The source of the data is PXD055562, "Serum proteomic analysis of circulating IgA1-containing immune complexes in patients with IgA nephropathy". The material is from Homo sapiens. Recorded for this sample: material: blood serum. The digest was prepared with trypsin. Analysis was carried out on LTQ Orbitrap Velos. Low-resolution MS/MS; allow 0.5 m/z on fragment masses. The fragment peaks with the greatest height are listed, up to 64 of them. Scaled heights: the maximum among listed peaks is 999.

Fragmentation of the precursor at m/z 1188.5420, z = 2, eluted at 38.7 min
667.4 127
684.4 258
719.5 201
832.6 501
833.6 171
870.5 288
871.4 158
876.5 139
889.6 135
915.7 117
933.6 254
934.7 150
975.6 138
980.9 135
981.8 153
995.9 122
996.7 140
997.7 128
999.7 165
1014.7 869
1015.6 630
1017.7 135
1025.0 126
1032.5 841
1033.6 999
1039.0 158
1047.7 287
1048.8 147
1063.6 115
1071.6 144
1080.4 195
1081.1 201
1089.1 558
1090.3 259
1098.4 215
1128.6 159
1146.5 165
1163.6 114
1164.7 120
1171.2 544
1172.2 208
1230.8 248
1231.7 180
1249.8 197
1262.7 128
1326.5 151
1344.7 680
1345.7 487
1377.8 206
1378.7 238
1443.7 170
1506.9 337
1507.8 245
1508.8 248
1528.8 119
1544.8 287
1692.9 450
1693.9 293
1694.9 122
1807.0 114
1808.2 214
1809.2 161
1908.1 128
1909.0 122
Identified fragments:
684.4 → y6
870.5 → y7 +W
1128.6 → y9 +EE
1344.7 → y11 +SE
1443.7 → y12 +V
1544.8 → y13 +T
1033.6 → y18(2+)
719.5 → b6
832.6 → b7 +L
933.6 → b8 +T
1032.5 → b9 +V
1377.8 → b12 +SEE
1506.9 → b13 +E
1692.9 → b14 +W
1807.0 → b15 +N
1908.1 → b16 +T
1047.7 → b18(2+) +GE
667.4 → y6-NH3
915.7 → b8-H2O
1014.7 → b9-H2O
833.6 → b7 M+1
871.4 → y7 M+1
934.7 → b8 M+1
1015.6 → b9-H2O M+1
1345.7 → y11 M+1
1507.8 → b13 M+1
1693.9 → b14 M+1
1909.0 → b16 M+1
Best match: YFAHSILTVSEEEWNTGETY [confident]
Elemental formula: C108H150N24O37; Calculated monoisotopic mass: 2375.0594 Da; Explained intensity: 59%; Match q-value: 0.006; Protein: Immunoglobulin heavy constant mu (IGHM, P01871); Specificity: one end was not made by the enzyme; Residues the ladder does not order: Y1-F2, A3-I6, S10-E11, G17-E18, T19-Y20